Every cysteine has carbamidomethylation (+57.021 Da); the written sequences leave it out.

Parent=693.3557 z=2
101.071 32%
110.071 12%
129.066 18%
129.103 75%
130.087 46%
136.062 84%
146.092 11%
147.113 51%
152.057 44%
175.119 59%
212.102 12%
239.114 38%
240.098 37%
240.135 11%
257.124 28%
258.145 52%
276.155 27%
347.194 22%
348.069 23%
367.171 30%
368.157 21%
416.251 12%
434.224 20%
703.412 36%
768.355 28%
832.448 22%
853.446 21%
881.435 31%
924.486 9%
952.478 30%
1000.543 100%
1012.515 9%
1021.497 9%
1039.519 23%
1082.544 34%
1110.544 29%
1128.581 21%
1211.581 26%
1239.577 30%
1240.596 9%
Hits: {"(-17.03)-QSRPQSTIASAEK": 0.99}
Modifications: cyclisation to pyroglutamate on the N-terminus; Precursor error: +1.6 ppm; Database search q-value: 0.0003; From protein: NTF2 and RRM domain-containing protein (NCU07574, Q7S118); Residues: 377-389; Observed mass: 1384.697 Da; Residues whose order the peaks leave open: Q1-T7
Ions assigned:
* 129.103 = y1-18
* 258.145 = y2-18
* 147.113 = y1
* 130.087 = y1-17
* 101.071 = imm(Q)
* 881.435 = b8
* 952.478 = b9
* 1239.577 = b12
* 1110.544 = b11
* 768.355 = b7
* 276.155 = y2
* 1039.519 = b10
* 347.194 = y3
* 853.446 = a8
* 434.224 = y4
* 1021.497 = b10-18
* 924.486 = a9

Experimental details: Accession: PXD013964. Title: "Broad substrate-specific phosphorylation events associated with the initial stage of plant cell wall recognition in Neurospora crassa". Biological source: Neurospora crassa. The sample: strain: FGSC 2489; genotype: wild type; medium: Vogel's salts, pre-grown on 2% sucrose; treatment: D-galacturonic acid + L-rhamnose; dose: 1 mM each; time: 2 minute. Digestion was done with trypsin. Recorded on Q Exactive.